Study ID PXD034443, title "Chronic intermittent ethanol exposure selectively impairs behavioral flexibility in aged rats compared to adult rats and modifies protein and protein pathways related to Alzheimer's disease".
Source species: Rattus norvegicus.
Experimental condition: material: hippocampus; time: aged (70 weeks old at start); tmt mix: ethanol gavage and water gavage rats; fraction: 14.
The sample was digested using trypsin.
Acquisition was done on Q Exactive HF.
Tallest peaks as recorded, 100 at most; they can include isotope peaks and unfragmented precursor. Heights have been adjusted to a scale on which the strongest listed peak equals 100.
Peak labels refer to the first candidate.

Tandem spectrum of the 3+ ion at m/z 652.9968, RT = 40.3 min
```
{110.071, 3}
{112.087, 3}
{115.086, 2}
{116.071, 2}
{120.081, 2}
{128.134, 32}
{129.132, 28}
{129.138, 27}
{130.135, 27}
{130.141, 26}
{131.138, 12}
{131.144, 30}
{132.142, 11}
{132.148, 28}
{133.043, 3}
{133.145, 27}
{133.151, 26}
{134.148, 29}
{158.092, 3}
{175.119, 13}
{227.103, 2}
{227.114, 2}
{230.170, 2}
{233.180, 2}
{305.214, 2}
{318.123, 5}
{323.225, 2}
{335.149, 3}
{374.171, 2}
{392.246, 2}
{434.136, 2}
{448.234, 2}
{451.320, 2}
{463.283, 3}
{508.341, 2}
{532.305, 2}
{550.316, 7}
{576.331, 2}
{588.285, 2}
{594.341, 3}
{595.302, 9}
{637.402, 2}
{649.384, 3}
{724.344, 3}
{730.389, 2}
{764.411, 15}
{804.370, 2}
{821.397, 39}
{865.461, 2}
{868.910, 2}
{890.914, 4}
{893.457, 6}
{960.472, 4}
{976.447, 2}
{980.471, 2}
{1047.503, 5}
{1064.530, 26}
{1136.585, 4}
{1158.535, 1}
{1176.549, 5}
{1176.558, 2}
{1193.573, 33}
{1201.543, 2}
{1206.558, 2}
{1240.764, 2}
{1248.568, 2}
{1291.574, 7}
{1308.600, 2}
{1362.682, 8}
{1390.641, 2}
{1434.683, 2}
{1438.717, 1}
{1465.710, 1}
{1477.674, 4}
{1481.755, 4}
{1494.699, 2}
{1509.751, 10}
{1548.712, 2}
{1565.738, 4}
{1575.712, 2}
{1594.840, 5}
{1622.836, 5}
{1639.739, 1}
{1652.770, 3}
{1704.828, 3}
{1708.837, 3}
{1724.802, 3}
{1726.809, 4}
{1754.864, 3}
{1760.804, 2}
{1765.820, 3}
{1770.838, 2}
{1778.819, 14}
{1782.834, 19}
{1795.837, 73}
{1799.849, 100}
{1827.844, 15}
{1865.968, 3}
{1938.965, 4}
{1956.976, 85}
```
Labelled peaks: 175.119 is y1 | 335.149 is y2 | 448.234 is y3 | 595.302 is y4 | 724.344 is y5 | 821.397 is y6 | 1064.530 is y8 | 1193.573 is y9 | 1308.600 is y10 | 1494.699 is y12 | 1565.738 is y13 | 392.246 is b1 | 463.283 is b2 | 550.316 is b3 | 649.384 is b4 | 764.411 is b5 | 893.457 is b6 | 1136.585 is b8 | 1362.682 is b10 | 1509.751 is b11 | 1622.836 is b12 | 158.092 is y1-NH3 | 318.123 is y2-NH3 | 804.370 is y6-NH3 | 960.472 is y7-NH3 | 1047.503 is y8-NH3 | 1176.549 is y9-NH3 | 588.285 is y9-H2O^2 | 1291.574 is y10-NH3 | 1390.641 is y11-NH3 | 1477.674 is y12-NH3 | 1548.712 is y13-NH3 | 532.305 is b3-H2O | 865.461 is a6 | 1481.755 is a11 | 1594.840 is a12 | 1956.976 is precursor | 374.171 is internal PEF | 112.087 is Imm-R-NH3 | 120.081 is Imm-F | 133.043 is Imm-C(cam) | 305.214 is cleaved tag | 128.134 is tag reporter | 129.132 is tag reporter | 129.138 is tag reporter | 130.135 is tag reporter | 130.141 is tag reporter | 131.138 is tag reporter | 131.144 is tag reporter | 132.142 is tag reporter | 132.148 is tag reporter | 133.145 is tag reporter | 133.151 is tag reporter | 134.148 is tag reporter
Call: [TMTpro]-SASVDESRPEFIC[Carbamidomethyl]R
How sure: 99%
Lower-ranked matches: none in contention
Formula: C76[13C]7H134N22[15N]2O28S | Theoretical neutral mass: 1955.9696 Da | Mass error: -0.5 ppm | Matched intensity: 68% | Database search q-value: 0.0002 | Observed mass: 1955.969 Da | Order taken from the database: S7-R8